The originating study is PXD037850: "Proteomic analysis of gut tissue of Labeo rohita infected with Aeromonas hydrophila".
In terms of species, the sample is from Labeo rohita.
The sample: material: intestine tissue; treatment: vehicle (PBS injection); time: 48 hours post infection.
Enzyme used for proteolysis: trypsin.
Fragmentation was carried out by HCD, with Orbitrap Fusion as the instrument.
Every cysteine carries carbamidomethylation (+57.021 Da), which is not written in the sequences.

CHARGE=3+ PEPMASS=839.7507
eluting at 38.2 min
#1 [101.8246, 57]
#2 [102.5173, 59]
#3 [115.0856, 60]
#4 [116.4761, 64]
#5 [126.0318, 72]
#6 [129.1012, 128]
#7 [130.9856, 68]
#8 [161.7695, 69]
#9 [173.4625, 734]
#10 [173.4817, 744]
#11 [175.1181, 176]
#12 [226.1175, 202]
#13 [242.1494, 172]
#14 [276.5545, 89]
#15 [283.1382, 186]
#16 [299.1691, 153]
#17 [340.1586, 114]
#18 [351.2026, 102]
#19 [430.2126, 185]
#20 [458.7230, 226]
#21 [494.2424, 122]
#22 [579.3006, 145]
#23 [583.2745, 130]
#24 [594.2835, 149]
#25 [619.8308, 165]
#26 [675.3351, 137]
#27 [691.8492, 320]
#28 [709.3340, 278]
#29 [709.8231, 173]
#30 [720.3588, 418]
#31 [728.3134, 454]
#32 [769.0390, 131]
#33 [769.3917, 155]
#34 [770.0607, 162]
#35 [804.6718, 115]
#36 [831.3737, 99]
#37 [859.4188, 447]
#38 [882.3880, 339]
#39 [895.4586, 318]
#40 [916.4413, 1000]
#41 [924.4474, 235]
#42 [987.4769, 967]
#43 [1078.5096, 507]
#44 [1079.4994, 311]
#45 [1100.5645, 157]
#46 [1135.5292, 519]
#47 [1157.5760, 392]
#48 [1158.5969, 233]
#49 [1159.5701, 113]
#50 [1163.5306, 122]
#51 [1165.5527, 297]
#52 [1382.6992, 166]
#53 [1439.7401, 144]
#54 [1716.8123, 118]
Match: GDAGP(ox)KGEPGPVGPQGLAGPSGEEGKR (unlikely)
Annotation: 916.4413 y(9); 987.4769 y(10); 1135.5292 b(13); 1078.5096 b(12); 728.3134 b(8); 859.4188 y(8); 720.3588 y(15)(2+); 1157.5760 y(12); 882.3880 b(10); 691.8492 y(14)(2+); 895.4586 y(19)(2+); 1079.4994 b(24)(2+); 709.3340 b(16)(2+); 458.7230 y(9)(2+); 226.1175 internal-PQ; 283.1382 internal-GPQ; 430.2126 y(8)(2+); 175.1181 y(1); 242.1494 internal-P(ox)K; 1382.6992 y(14); 1100.5645 y(11); 299.1691 internal-GP(ox)K; 579.3006 y(12)(2+); 675.3351 y(6); 494.2424 y(10)(2+); 1163.5306 b(26)-17(2+); 340.1586 internal-GPQG; 351.2026 internal-PGPV